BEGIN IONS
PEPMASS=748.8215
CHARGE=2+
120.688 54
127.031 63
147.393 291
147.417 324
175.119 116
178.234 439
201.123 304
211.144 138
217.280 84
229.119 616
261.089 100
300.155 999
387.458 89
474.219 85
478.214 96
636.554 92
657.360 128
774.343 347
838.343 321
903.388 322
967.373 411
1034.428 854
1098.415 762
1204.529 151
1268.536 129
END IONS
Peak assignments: y1 (175.119), y7 (838.343), y8 (967.373), y9 (1098.415), y11 (1268.536), b2 (229.119), b3 (300.155), y7-CH4SO (774.343), y11-CH4SO (1204.529), a2 (201.123), int(ME) (261.089)
Best candidate: VEAVMENADM[+15.9949]SER (confidence 0.99)
Mods: oxidation on M10; Molecular formula: C58H97N17O25S2; Monoisotopic mass: 1495.6283 Da; Matched intensity: 58%; Backbone bonds with an ion: 6 of 12; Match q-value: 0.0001; Residues whose order the peaks leave open: V1-E2, N7-E12

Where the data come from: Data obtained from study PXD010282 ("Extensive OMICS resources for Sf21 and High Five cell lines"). Species in the dataset: Spodoptera frugiperda and Trichoplusia ni. The sample: strain: High Five; material: cells; extract: tryptic peptides, high pH reversed-phase prefractionated; method: MaxQuant Andromeda peak list, HCD FTMS. Enzymatic digestion was performed using trypsin. The software merged each recognised isotope cluster into one peak at charge 1.